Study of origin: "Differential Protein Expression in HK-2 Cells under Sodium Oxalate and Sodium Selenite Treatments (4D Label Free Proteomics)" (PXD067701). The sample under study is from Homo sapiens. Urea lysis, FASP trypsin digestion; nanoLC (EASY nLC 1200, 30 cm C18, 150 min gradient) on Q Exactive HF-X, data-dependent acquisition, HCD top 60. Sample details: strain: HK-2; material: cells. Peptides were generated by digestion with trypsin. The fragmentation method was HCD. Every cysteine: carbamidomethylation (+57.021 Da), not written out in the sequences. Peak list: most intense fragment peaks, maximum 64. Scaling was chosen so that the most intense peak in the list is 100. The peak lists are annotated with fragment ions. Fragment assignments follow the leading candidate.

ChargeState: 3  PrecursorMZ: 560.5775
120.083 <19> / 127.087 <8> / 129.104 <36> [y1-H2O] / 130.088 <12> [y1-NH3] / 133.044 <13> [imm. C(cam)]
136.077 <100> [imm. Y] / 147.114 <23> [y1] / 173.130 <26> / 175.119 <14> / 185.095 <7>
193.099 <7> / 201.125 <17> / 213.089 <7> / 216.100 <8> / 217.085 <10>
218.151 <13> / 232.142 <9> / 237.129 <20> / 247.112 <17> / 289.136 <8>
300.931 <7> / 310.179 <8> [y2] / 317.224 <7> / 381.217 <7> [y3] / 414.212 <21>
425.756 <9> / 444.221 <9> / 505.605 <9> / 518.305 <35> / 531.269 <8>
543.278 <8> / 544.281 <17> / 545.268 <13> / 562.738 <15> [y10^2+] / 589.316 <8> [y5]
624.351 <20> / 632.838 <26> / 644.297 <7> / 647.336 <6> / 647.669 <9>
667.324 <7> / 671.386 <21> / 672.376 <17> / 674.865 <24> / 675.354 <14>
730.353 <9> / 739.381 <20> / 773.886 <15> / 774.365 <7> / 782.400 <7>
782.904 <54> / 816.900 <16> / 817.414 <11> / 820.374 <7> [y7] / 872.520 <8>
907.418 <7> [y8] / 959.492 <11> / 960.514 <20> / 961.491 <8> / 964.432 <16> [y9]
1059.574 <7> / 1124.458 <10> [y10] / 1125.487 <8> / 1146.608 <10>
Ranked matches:
  AGYTYCGSCAAHAYK (confidence 98%)
PTMs: only the fixed ones
Calculated monoisotopic mass: 1678.6868 Da
Error: +14.2 ppm
Backbone bonds with an ion: 8 of 14
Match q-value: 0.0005
Source protein: Protein MEMO1 (MEMO1, Q9Y316)
Order not shown by the fragments: A1-Y5, C9-A10, A11-H12